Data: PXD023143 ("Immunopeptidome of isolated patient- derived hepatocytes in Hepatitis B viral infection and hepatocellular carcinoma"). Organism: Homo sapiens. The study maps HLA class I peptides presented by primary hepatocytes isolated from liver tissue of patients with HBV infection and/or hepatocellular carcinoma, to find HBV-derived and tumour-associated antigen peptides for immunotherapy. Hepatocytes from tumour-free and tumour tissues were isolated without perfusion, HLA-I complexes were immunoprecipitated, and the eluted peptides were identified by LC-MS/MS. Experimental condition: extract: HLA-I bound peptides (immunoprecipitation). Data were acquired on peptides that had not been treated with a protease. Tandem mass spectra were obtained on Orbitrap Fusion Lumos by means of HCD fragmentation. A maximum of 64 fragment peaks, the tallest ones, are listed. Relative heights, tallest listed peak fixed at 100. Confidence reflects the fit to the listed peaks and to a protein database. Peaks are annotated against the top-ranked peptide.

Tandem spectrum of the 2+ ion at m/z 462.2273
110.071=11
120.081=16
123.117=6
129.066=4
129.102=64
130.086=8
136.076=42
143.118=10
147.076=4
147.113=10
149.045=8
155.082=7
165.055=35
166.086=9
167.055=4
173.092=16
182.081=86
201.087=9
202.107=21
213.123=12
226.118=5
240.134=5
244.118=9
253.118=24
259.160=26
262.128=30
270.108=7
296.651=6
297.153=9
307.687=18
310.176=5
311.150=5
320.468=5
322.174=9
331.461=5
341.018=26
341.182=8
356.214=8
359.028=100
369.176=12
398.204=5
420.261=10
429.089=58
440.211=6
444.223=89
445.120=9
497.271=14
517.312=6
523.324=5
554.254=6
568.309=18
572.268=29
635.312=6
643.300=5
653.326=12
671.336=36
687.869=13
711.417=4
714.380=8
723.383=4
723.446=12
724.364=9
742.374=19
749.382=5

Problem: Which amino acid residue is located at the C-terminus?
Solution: Tyrosine [Y].

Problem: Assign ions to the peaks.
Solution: y1 (182.081); y2 (253.118); y7 (749.382); b6 (572.268); b7 (671.336); b8 (742.374); b5-NH3 (440.211); b6-H2O (554.254); b7-H2O (653.326); b8-H2O (724.364); a2 (147.076); a8 (714.380); internal-GPD (270.108); internal-GPDV (369.176); internal-KGPD (398.204); immonium Y (136.076)

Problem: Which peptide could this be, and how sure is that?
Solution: {"SSKGPDVAY": 0.99}

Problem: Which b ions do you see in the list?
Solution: b6, b7 and b8.

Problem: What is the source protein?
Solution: Collagen alpha-1(V) chain (COL5A1, P20908), residues 67 to 75.

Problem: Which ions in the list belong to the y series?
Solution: y1, y2 and y7.